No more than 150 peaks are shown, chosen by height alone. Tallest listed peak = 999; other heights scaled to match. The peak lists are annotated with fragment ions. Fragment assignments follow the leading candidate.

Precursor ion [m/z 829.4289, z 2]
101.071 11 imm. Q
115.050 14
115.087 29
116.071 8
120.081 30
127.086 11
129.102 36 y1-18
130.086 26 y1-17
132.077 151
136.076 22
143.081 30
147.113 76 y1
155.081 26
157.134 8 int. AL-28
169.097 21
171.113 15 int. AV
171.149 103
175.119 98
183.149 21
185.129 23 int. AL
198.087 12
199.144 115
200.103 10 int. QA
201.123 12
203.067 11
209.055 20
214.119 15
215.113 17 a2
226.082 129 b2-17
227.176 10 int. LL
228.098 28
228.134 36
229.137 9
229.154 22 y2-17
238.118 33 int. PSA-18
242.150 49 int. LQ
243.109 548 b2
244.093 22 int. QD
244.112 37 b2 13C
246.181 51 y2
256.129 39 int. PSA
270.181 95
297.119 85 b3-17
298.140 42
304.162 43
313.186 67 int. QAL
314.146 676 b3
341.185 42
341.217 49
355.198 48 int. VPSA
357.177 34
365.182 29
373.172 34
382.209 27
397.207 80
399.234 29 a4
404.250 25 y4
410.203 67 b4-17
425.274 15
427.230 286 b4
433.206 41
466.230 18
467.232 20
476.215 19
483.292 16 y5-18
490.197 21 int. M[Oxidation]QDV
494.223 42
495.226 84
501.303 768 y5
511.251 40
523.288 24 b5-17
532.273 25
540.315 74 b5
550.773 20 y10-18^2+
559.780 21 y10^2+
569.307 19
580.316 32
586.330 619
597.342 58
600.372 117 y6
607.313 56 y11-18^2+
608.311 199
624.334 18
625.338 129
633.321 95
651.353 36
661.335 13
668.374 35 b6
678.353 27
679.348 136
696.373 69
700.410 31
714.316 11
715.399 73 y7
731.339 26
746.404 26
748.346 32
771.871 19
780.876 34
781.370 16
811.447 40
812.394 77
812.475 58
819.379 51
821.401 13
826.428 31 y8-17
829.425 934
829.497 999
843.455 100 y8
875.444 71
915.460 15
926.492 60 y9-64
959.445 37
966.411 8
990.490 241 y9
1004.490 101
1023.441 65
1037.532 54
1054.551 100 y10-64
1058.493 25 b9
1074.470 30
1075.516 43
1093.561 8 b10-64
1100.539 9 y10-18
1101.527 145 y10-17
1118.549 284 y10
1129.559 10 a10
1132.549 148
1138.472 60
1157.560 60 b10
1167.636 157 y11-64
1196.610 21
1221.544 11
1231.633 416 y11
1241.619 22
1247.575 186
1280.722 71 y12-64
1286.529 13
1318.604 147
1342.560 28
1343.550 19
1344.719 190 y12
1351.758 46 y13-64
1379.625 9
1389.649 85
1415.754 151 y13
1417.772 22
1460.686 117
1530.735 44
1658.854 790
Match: NQALLQM[Oxidation]QDVPSAVK (near certain, 99%)
Mods: oxidation on M7
Theoretical neutral mass: 1656.8505 Da
Cleavages seen: 12 of 14
Order not shown by the fragments: N1-Q2, S12-A13

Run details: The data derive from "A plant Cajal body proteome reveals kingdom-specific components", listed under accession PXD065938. The sample was obtained from Nicotiana benthamiana. Sample conditions: material: leaf nuclear fractions and isolated Cajal bodies; extract: fluorescence-activated sorted nuclei and particles, crosslink reversed; method: label-free, Orbitrap Exploris 480, top20 HCD; pooled peak list. Proteolytic enzyme: trypsin. The software merged each recognised isotope cluster into one peak at charge 1.